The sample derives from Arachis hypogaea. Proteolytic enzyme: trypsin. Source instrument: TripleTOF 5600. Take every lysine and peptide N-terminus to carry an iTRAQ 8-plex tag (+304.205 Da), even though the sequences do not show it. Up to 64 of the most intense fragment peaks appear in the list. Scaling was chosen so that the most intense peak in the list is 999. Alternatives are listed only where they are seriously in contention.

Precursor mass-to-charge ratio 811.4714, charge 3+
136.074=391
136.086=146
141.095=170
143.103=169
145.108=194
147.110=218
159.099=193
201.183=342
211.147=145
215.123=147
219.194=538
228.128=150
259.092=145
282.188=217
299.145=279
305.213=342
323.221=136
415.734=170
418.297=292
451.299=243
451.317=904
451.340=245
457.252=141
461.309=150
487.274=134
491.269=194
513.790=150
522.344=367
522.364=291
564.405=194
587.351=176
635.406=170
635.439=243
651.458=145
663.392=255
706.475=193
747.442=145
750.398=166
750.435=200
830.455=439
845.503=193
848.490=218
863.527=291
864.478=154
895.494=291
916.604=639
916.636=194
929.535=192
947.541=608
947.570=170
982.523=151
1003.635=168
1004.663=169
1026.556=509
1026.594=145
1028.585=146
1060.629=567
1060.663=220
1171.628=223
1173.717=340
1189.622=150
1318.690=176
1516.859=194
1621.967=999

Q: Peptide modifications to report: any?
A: The answer is no.

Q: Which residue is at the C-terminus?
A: It is lysine (K).

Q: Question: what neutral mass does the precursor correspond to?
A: It is 2431.392 Da, since (m/z − 1.00728) × 3 gives that value.

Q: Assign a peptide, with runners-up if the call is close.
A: LNSQTVILQQSPLALAK - near certain

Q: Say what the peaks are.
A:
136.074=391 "?"
136.086=146 "?"
141.095=170 "?"
143.103=169 "?"
145.108=194 "?"
147.110=218 "?"
159.099=193 "?"
201.183=342 "?"
211.147=145 "?"
215.123=147 "?"
219.194=538 "?"
228.128=150 "?"
259.092=145 "?"
282.188=217 "?"
299.145=279 "?"
305.213=342 "whole tag"
323.221=136 "?"
415.734=170 "?"
418.297=292 "b1"
451.299=243 "?"
451.317=904 "y1"
451.340=245 "?"
457.252=141 "?"
461.309=150 "?"
487.274=134 "?"
491.269=194 "?"
513.790=150 "?"
522.344=367 "?"
522.364=291 "y2"
564.405=194 "?"
587.351=176 "?"
635.406=170 "?"
635.439=243 "y3"
651.458=145 "?"
663.392=255 "?"
706.475=193 "y4"
747.442=145 "b4"
750.398=166 "?"
750.435=200 "?"
830.455=439 "b5-H2O"
845.503=193 "?"
848.490=218 "b5"
863.527=291 "?"
864.478=154 "?"
895.494=291 "?"
916.604=639 "y6"
916.636=194 "?"
929.535=192 "b6-H2O"
947.541=608 "b6"
947.570=170 "?"
982.523=151 "?"
1003.635=168 "y7"
1004.663=169 "?"
1026.556=509 "?"
1026.594=145 "?"
1028.585=146 "?"
1060.629=567 "b7"
1060.663=220 "?"
1171.628=223 "?"
1173.717=340 "b8"
1189.622=150 "?"
1318.690=176 "?"
1516.859=194 "b11"
1621.967=999 "?"

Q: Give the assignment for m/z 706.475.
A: The peak at m/z 706.475 comes from y4, that is, the last 4 residues (ALAK), charge 1+.